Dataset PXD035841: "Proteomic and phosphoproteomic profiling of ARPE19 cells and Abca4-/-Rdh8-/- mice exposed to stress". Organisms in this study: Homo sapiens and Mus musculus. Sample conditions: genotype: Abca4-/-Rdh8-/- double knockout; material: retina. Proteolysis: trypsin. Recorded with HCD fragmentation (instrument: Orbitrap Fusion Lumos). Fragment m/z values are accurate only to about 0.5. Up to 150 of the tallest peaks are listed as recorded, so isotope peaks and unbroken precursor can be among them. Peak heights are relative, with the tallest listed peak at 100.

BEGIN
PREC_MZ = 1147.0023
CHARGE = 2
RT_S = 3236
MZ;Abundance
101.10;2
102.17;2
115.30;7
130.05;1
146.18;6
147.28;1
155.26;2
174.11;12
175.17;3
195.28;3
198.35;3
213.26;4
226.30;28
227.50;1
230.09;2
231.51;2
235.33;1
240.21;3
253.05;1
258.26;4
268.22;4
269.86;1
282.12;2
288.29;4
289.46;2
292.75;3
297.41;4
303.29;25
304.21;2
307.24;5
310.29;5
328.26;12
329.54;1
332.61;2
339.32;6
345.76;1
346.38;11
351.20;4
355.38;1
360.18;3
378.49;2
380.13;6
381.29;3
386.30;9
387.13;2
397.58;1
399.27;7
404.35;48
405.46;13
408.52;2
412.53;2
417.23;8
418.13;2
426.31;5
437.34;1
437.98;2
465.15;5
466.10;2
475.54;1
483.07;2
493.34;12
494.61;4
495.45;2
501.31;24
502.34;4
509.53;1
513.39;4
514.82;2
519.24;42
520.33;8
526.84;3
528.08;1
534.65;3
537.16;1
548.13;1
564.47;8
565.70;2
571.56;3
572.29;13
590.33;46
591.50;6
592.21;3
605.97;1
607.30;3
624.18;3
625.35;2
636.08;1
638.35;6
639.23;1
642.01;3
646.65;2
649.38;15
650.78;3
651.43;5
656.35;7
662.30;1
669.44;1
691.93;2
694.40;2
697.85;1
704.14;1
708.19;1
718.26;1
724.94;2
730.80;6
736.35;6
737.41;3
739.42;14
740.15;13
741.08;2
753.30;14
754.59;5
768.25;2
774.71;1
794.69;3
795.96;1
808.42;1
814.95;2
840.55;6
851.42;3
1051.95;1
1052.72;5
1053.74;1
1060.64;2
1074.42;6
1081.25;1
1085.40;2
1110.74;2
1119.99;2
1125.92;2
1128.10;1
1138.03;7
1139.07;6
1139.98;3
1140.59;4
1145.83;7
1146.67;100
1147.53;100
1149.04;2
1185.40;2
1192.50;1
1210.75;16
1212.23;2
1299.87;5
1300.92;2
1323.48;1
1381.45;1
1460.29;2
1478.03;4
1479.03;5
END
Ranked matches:
1. [Carbamyl]-METDAPQPGLASPDSPHDPC[Carbamidomethyl]K (90%)
PTMs: carbamylation on the N-terminus and carbamidomethylation on C20; Calculated mass: 2291.9787 Da; Share of listed intensity explained: 24%; Backbone bonds with an ion: 9 of 20; Observed mass: 2291.990 Da
Peak assignments: 307.24 is y2, 386.30 is y3-18, 387.13 is y3-18 isotope, 404.35 is y3, 501.31 is y4-18, 519.24 is y4, 638.35 is y5-18, 639.23 is y5-18 isotope, 656.35 is y5, 736.35 is y6-17, 737.41 is y6-17 isotope, 739.42 is y14^2+, 753.30 is y6, 840.55 is y7, 1052.72 is y9, 1053.74 is y9 isotope, 1138.03 is prec-18^2+, 1210.75 is y11, 1478.03 is y14, 1479.03 is y14 isotope